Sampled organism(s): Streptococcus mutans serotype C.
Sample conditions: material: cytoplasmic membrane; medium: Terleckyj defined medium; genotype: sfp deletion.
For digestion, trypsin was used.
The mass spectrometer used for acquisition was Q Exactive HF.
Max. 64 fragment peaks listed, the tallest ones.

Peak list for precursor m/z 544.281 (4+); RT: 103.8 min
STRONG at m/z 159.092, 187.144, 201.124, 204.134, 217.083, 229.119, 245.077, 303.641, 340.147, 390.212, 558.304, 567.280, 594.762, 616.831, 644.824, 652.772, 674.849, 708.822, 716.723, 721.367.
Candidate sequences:
1) QDILDEIDKVHFYPAWGK (confidence 0.90)
Calculated mass: 2173.0844 Da
Cleavages seen: 5 of 17
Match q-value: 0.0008
Protein match: Isoleucine--tRNA ligase (ileS, Q8DVD3)
Residues: 421-438
Taxon: Streptococcus mutans
Neutral mass: 2173.095 Da
Interpreted peaks:
159.092: immonium W
201.124: int DI-CO
204.134: y2
217.083: int DE-CO
229.119: int DI
245.077: int DE
340.147: b3-NH3
390.212: y3
558.304: y5
567.280: b5-H2O
616.831: y10++
644.824: b11-H2O++
721.367: y6